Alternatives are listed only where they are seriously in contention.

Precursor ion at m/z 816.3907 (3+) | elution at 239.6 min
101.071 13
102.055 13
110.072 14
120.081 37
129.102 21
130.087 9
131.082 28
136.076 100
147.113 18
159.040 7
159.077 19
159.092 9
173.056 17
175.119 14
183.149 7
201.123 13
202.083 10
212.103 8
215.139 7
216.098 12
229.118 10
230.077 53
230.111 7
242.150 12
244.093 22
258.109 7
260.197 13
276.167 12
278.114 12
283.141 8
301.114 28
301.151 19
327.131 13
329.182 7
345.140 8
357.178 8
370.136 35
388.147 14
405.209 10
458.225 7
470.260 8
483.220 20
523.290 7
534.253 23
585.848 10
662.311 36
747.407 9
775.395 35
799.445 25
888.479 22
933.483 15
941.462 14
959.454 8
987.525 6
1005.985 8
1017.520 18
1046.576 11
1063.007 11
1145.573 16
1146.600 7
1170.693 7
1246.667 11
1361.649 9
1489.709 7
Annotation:
230.077: b_2
662.311: y_5
775.395: y_6
370.136: b_4-H2O
301.114: b_3
534.253: y_4
888.479: y_7
483.220: b_5-H2O
1017.520: y_8
1145.573: y_9
388.147: b_4
175.119: y_1
327.131: internal ESQ-H2O
101.071: immonium Q
102.055: immonium E
276.167: y_2
405.209: y_3
202.083: a_2
1361.649: y_11
357.178: internal LQD
345.140: internal ESQ
458.225: internal LESQ
159.040: b_1
1489.709: y_12
329.182: internal SQL
Best hit: [Carbamyl]-DAASLESQLQDTQELLQEETR
How sure: very strong, 99%
Molecular formula: C99H163N29O43; Mass error: +1.8 ppm; Explained intensity: 43%; Backbone bonds with an ion: 15 of 20; Precursor neutral mass: 2446.150 Da

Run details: The material is from Homo sapiens. The sample: material: cell line; strain: KURAMOCHI. Digestion enzyme: trypsin. The fragmentation method was HCD.